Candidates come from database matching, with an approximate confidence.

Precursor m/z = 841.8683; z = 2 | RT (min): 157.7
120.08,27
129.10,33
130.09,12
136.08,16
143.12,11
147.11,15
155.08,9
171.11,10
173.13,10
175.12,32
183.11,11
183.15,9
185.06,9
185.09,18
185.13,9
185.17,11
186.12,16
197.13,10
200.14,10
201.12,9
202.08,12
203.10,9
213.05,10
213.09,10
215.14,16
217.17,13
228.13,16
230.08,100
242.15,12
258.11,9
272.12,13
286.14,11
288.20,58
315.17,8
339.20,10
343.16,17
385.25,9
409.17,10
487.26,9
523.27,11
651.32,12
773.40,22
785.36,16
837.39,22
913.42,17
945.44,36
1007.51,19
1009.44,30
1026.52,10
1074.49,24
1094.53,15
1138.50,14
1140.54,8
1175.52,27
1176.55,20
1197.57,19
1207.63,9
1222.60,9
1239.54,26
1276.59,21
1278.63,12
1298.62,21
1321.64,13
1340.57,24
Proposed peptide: DNLTTEGDWTM[+15.9949]DIR
Probability correct: 99%
Modified residues: oxidation on M11
Molecular formula: C69H107N19O28S
Monoisotopic mass: 1681.7254 Da
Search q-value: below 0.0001
Protein match: Profilin (pfn2b, A0A0R4IPL1)
Neutral mass: 1681.722 Da
Order not fixed by the main ion series: D1-N2, G7-D8, T10-D12
Peak labels: [(175.12, "y1"), (288.20, "y2"), (651.32, "y5"), (837.39, "y6"), (1009.44, "y8"), (1138.50, "y9"), (1239.54, "y10"), (1340.57, "y11"), (230.08, "b2"), (343.16, "b3"), (773.40, "y6-CH4SO"), (945.44, "y8-CH4SO"), (1074.49, "y9-CH4SO"), (213.05, "b2-NH3"), (202.08, "a2"), (315.17, "a3")]

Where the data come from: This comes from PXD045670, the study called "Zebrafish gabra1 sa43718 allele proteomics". The biological source of the sample is Danio rerio. Conditions of this sample: material: whole brain homogenate. Digestion of the proteins employed trypsin. The spectra were recorded on Q Exactive.